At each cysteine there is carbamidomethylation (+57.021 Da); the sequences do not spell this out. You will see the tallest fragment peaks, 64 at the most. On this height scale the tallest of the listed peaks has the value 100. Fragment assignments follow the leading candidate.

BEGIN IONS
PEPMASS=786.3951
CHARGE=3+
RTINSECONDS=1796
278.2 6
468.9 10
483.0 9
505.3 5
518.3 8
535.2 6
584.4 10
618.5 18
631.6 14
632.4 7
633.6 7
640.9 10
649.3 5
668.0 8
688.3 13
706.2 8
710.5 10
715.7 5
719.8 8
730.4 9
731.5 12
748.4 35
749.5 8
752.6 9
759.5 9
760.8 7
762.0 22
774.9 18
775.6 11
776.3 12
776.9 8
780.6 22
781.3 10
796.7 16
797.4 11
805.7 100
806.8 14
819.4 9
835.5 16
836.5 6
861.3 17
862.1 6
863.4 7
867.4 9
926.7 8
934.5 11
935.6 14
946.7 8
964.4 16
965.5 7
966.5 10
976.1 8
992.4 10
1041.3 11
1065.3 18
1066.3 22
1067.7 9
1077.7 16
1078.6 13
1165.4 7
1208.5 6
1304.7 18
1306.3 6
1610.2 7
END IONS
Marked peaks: 278.2 = y2; 584.4 = b10++; 640.9 = b11++; 710.5 = y18+++; 730.4 = b6-H2O or y6-H2O; 748.4 = y6 or b6; 762.0 = b13++; 780.6 = prec-H2O+++; 805.7 = y14++ or b14++; 835.5 = y7; 836.5 = y7 isotope; 934.5 = y16++; 964.4 = y8; 1065.3 = y18++; 1077.7 = y9; 1078.6 = y9 isotope; 1304.7 = y11
Assignment: EVFDKEPHANLLESDELLMK (99%)
PTMs: none; Elemental formula: C104H165N25O35S; Calculated mass: 2356.1621 Da; Precursor mass error: +0.6 ppm; From protein: Amino acid-binding protein (B2M23_12540, A0AAC9QV75); Protein positions: 126-145; Organism: Eubacterium limosum; Precursor neutral mass: 2356.163 Da

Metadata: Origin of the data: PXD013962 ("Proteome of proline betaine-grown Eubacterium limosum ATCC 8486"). organism=Eubacterium limosum. Sample details: strain: ATCC 8486; material: cells; medium: defined medium with 50 mM proline betaine; treatment: growth substrate proline betaine. Protease for the digest: trypsin. Note that the instrument was Orbitrap Fusion. Fragments were measured at unit resolution, so match them within 0.5 m/z.